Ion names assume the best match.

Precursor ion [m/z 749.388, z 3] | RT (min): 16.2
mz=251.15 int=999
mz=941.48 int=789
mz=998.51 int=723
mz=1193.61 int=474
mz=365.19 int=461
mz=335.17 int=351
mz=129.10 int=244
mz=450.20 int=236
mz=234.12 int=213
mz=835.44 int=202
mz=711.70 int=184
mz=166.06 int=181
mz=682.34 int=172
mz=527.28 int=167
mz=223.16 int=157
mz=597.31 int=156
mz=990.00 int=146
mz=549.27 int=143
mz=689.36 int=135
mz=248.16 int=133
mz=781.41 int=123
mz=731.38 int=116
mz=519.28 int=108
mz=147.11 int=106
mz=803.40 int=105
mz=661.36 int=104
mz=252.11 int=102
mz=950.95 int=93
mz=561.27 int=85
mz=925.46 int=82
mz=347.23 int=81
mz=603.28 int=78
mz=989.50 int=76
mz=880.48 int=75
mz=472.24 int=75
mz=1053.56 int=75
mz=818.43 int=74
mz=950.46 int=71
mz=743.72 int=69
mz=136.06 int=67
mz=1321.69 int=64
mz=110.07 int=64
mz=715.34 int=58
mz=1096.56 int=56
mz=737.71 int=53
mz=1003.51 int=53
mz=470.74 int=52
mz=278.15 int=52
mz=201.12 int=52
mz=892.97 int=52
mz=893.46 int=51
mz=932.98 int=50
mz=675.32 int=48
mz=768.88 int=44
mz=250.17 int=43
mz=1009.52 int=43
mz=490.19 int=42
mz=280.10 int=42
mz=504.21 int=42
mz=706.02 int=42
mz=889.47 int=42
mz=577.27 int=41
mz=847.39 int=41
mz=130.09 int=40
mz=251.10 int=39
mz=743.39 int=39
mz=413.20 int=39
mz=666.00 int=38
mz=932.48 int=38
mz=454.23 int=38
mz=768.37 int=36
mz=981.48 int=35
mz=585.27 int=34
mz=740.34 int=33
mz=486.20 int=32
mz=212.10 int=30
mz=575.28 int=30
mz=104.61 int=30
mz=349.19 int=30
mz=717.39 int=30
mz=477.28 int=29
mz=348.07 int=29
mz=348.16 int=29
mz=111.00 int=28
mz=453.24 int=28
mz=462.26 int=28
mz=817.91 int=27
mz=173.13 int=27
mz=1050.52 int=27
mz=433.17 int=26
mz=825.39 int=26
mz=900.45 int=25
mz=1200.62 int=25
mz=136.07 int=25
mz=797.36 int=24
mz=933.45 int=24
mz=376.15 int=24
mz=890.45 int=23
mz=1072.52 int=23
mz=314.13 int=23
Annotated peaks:
  147.11 y1+
  248.16 y2+
  347.23 y3+
  462.26 y4+
  519.28 y5+
  682.34 y6+
  781.41 y7+
  880.48 y8+
  1009.52 y9+
  1096.56 y10+
  1193.61 y11+
  597.31 y11++
  1321.69 y12+
  661.36 y12++
  835.44 y15++
  941.48 y17++
  998.51 y18++
  666.00 y18+++
  711.70 y19+++
  251.15 b2+
  365.19 b3+
  577.27 b5+
  740.34 b6+
  797.36 b7+
  925.46 b8+
  1053.56 b9+
  527.28 b9++
  950.46 b17++
  1050.52 b19++
  129.10 y1-H2O+
  130.09 y1-NH3+
  932.48 y17-H2O++
  932.98 y17-NH3++
  989.50 y18-H2O++
  990.00 y18-NH3++
  348.16 b3-NH3+
  454.23 b8-H2O++
  223.16 a2+
  743.39 p-H2O+++
  743.72 p-NH3+++
  173.13 int VT-CO
  201.12 int VT
  212.10 int NP
  252.11 int HN
  314.13 int PSE
  349.19 int YGK
  376.15 int PDY
  433.17 int PDYG
  477.28 int YGKK
  490.19 int NPDY
  561.27 int PDYGK
  689.36 int PDYGKK
  110.07 imm H
  136.07 imm Y
  950.95 b17++ isotope
Sequences that fit:
- LHNPDYGKKPSEVVYGDVTK, probability 99%
Monoisotopic mass: 2245.1379 Da
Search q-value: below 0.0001
Protein match: DNA-directed RNA polymerase subunit beta' (rpoC, B2UQY1)
Order not fixed by the main ion series: P4-D5

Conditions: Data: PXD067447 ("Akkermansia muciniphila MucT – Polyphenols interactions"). The sample was taken from Akkermansia muciniphila ATCC BAA-835. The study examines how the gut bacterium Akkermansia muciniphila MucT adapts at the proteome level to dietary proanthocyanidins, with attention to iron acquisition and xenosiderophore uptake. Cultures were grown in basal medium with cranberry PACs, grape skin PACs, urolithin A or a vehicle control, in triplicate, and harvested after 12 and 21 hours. The sample: strain: MucT (ATCC BAA-835); material: cells; medium: basal medium; treatment: vehicle control; time: 12 h. The proteins had been digested by trypsin. Mass spectrometer: Orbitrap Exploris 480. Fragmentation method: HCD.